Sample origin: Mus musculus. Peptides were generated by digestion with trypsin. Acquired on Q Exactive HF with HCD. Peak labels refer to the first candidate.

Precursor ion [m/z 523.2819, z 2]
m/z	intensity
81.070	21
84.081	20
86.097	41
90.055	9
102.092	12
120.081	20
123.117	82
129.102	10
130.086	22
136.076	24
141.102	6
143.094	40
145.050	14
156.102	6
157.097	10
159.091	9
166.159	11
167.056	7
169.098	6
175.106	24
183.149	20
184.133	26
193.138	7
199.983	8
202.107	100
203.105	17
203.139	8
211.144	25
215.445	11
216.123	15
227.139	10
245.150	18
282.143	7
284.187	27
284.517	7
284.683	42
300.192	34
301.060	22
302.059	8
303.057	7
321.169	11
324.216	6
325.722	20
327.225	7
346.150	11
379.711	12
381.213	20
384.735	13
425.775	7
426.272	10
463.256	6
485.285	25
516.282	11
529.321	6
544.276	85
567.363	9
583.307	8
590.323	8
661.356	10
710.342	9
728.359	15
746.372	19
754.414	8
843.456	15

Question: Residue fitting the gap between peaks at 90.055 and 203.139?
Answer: The difference is 113.084, which corresponds to leucine or isoleucine (L/I), residue mass 113.084.

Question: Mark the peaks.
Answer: y1 +A 90.055; y2 +L 203.139; y3 +P 300.192; y4 +Y 463.256; y8 843.456; b2 +TT 203.105; b6 583.307; b7 +Y 746.372; b3-H2O 282.143; b7-H2O 728.359; a2 175.106; immonium L/I 86.097; immonium Y 136.076

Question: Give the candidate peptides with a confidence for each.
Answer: TTPPSVYPLA [99%]